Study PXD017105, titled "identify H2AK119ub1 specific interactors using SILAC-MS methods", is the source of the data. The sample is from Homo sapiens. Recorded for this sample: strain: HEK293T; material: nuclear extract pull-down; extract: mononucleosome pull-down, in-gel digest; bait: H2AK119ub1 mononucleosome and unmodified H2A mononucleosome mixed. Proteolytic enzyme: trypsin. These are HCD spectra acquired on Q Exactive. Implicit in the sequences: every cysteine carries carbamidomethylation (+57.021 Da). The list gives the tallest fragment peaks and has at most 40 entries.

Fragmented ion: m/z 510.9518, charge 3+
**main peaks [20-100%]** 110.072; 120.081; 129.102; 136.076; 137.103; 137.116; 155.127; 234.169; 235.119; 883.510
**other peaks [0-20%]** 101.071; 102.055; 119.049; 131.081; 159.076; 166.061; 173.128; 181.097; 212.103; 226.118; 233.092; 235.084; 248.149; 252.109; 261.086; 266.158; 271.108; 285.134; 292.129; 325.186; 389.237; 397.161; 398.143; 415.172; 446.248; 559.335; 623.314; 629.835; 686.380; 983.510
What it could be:
1. YNHPK[Label:13C(6)15N(2)]PNLLYQK[Label:13C(6)15N(2)] (fairly high, 85%)
2. anything else (very low, 15%)
Modifications: a heavy SILAC label on K5 and a heavy SILAC label on K12; Matched intensity: 66%; Bonds covered: 5 of 11; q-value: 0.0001; Protein match: G patch domain-containing protein 4 (GPATCH4, Q5T3I0); Organism: Homo sapiens; Measured neutral mass: 1529.834 Da; Order not shown by the fragments: Y1-H3, P4-K5, P6-L8, Y10-Q11
Peak annotations: 136.08 = Y immonium | 137.12 = y1-H2O | 110.07 = H immonium | 155.13 = y1 | 235.12 = int HP | 883.51 = y7 | 234.17 = int PK[Label:13C(6)15N(2)] | 415.17 = b3 | 446.25 = y3 | 101.07 = Q immonium | 212.10 = int PN | 325.19 = int PNL | 559.34 = y4 | 266.16 = y2-NH3 | 252.11 = int NH | 397.16 = b3-H2O | 261.09 = b2-NH3 | 398.14 = b3-NH3 | 292.13 = int YQ